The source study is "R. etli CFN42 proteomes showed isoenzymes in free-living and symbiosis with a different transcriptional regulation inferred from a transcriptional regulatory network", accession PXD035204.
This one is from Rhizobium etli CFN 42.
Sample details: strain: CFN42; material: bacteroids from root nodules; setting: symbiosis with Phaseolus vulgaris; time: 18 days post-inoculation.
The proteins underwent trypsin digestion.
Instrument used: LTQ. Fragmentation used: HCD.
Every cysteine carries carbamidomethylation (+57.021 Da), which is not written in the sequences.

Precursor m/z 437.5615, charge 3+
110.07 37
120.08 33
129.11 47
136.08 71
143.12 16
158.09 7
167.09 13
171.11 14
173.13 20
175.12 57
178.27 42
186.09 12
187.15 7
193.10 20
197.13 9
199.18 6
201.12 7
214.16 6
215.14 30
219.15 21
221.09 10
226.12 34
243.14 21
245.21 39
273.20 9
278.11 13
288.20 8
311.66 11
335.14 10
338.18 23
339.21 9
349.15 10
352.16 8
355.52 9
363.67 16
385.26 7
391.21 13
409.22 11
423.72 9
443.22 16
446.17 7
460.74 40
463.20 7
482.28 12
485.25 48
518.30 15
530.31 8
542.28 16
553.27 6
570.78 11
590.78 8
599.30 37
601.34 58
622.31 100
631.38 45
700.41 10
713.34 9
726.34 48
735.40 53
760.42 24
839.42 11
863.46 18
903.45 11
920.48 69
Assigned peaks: {"110.07": "H immonium", "120.08": "F immonium", "136.08": "Y immonium", "143.12": "a2", "158.09": "y1-NH3", "171.11": "b2", "175.12": "y1", "186.09": "int(GQ)", "193.10": "int(GY-CO)", "221.09": "int(GY)", "278.11": "int(GGY)", "311.66": "y4 2+", "335.14": "int(GGYG)", "338.18": "y2", "349.15": "int(YGQ)", "423.72": "y6-NH3 2+", "460.74": "y7 2+", "485.25": "y3", "542.28": "y8 2+", "570.78": "y9 2+", "590.78": "y10-NH3 2+", "599.30": "y10 2+", "622.31": "y4", "735.40": "y5", "863.46": "y6", "903.45": "y7-NH3", "920.48": "y7"}
Best candidate: IGGYGQIHFYR, 0.99
Modifications: none | Share of listed intensity explained: 53% | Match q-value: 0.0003 | Protein: Lipopolysaccharide biosynthesis protein (nlpE2, Q2KC52) | Protein's organism: Rhizobium etli | Order not fixed by the main ion series: none